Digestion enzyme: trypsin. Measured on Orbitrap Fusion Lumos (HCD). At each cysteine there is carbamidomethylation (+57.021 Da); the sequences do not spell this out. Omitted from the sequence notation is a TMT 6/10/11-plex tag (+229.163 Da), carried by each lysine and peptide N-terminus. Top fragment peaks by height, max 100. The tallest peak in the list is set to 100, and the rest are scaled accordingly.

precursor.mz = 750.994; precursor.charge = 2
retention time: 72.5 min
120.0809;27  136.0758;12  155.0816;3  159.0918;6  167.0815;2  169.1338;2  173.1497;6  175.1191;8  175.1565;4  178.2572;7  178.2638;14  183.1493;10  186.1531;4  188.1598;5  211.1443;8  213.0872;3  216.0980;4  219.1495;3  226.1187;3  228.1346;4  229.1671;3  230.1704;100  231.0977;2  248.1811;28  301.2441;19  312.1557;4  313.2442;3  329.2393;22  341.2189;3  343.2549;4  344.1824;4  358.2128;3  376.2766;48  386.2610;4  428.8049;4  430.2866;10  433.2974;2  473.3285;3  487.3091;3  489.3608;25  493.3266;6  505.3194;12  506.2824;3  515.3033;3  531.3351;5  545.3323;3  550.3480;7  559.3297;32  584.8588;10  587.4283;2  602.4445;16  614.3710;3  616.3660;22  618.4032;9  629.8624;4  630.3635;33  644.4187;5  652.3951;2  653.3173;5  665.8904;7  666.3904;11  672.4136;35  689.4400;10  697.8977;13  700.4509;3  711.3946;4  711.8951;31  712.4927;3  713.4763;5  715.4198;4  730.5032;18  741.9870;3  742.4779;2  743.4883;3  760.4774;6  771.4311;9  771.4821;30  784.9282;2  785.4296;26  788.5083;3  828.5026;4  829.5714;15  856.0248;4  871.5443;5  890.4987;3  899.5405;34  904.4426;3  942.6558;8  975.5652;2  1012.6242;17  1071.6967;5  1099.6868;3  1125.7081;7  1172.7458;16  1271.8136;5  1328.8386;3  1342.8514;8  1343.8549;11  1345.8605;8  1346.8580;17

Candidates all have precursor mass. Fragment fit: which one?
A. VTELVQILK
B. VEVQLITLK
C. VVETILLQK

A
Count the b and y ions that match: 16 for A, 6 for B and 6 for C.

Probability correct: 99%
Assigned peaks:
mz,ion
230.1704,intact tag
376.2766,y1
672.4136,b4
899.5405,b6
559.3297,b3
771.4821,b5
489.3608,y2
329.2393,b1
301.2441,a1
730.5032,y4
1012.6242,b7
602.4445,y3
1172.7458,y8
829.5714,y5
430.2866,b2
942.6558,y6
1125.7081,b8
531.3351,a3
1071.6967,y7
644.4187,a4
871.5443,a6
713.4763,y4-NH3
344.1824,int(TEL)
741.9870,precursor-H2O^2
341.2189,int(LVQ)
743.4883,a5
712.4927,y4-H2O
742.4779,precursor-NH3^2